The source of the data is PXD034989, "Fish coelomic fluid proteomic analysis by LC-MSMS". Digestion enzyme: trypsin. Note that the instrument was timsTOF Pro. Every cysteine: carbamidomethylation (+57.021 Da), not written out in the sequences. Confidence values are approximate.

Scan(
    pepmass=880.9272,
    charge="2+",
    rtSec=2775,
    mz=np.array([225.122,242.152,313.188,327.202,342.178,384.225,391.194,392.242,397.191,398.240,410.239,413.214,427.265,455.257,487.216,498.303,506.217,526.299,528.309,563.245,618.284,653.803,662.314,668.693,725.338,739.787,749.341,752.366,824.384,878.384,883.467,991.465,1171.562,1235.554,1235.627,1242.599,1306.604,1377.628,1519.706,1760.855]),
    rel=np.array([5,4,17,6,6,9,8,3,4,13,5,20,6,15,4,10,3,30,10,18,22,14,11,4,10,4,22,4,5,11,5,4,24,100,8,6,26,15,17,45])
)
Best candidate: LQAAAAPM[+15.9949]LESVGDSER (99%)
Modifications: oxidation on M8
Molecular formula: C72H121N21O28S
Calculated monoisotopic mass: 1759.8411 Da
Precursor mass error: -0.7 ppm
Explained intensity: 83%
Cleavages seen: 13 of 16
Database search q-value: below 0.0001
Protein: Apolipoprotein A-II (A0A8D0A0J5)
Order taken from the database: P7-M8, S15-R17
Peaks accounted for: 225.122 is b2-NH3, 242.152 is b2, 313.188 is b3, 342.178 is internal QAAA, 384.225 is b4, 391.194 is y3, 427.265 is a5, 455.257 is b5, 498.303 is a6, 506.217 is y4, 526.299 is b6, 563.245 is y5, 618.284 is y11++, 653.803 is y12++, 662.314 is y6, 749.341 is y7, 752.366 is b8-H2O, 824.384 is y16++, 878.384 is y8, 883.467 is b9, 991.465 is y9, 1171.562 is y11-CH4SO, 1235.554 is y11, 1242.599 is y12-CH4SO, 1306.604 is y12, 1377.628 is y13, 1519.706 is y15, 1760.855 is parent